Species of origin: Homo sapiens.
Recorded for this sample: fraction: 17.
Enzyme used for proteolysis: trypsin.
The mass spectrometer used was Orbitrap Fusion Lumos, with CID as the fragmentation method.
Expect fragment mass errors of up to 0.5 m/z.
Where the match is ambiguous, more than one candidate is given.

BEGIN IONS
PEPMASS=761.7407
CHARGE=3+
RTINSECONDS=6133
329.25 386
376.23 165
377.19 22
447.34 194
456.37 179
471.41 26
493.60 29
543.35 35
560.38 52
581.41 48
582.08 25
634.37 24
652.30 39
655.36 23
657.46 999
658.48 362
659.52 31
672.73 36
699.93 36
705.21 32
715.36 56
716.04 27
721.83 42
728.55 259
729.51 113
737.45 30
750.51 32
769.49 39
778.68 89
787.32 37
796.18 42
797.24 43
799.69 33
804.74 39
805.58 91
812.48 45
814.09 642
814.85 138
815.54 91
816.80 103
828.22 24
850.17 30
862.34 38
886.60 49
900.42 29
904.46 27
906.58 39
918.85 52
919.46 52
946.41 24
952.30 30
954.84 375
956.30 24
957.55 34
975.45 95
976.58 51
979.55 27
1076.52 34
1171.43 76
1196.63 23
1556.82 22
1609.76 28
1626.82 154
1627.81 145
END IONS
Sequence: [+229.1629]-IISNASC[+57.0215]TTNC[+47.9847]LAPLAK[+229.1629]
Confidence in the match: probable
Precursor mass error: -0.6 ppm | Share of listed intensity explained: 64% | Bond coverage: 9 of 16 | Organism: Homo sapiens | Measured neutral mass: 2282.200 Da
Fragment assignments:
376.23	y1
447.34	y2
560.38	y3
728.55	y5
456.37	b2
815.54	b6
975.45	b7
1076.52	b8
721.83	b11++
954.84	b16++
957.55	b7-H2O
329.25	y4++ or b4++
657.46	y4 or b4
778.68	y12++ or b12++
814.09	y13++ or b13++
1626.82	y13 or b13
377.19	y1 iso1
729.51	y5 iso1
976.58	b7 iso1